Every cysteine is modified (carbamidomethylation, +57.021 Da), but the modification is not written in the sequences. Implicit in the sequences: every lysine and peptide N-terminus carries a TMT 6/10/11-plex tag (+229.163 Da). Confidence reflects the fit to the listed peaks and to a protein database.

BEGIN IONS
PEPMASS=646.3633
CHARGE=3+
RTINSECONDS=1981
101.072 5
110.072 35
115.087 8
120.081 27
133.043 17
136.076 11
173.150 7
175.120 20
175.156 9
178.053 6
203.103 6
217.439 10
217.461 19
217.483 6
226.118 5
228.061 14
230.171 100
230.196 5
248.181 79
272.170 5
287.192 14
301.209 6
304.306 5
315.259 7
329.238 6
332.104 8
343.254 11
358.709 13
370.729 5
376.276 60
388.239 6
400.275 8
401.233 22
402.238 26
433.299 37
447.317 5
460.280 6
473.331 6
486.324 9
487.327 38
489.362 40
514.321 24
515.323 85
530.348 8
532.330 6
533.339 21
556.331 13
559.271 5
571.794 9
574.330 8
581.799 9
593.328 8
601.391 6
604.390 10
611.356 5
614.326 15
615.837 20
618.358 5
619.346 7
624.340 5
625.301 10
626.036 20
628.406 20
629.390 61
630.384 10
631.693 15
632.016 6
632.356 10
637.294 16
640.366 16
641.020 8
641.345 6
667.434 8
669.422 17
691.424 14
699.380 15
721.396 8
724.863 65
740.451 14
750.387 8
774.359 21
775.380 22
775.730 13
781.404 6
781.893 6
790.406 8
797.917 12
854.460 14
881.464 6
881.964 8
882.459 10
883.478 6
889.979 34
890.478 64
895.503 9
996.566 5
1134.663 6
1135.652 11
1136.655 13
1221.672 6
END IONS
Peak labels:
376.276 y1+
489.362 y2+
604.390 y3+
691.424 y4+
895.503 y6+
996.566 y7+
1221.672 y9+
797.917 y12++
343.254 b1+
400.275 b2+
358.709 b4++
724.863 b11++
781.404 b12++
699.380 b4-NH3+
315.259 a1+
640.366 precursor-H2O+++
101.072 Q immonium
120.081 F immonium
133.043 C(cam) immonium
230.171 tag ion
Putative peptide: LGCRPQTGFSDIK
Chance of being right: 0.99
Other candidates: none
Modified residues: only the fixed ones
Elemental formula: C79[13C]8H143N21[15N]2O24S
Calculated monoisotopic mass: 1936.0606 Da
Mass error: +3.8 ppm
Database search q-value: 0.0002
Protein: Protein kinase C zeta type (Prkcz, P09217)
Order not shown by the fragments: C3-R4, P5-Q6, G8-F9

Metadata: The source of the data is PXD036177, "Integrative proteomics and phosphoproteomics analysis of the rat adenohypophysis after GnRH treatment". Taxonomy: Rattus norvegicus. Recorded for this sample: material: adenohypophysis; multiplexed conditions: negative control and GnRH (gonadorelin) treated. Protease used: trypsin. Fragmentation by HCD; spectra measured on Q Exactive HF.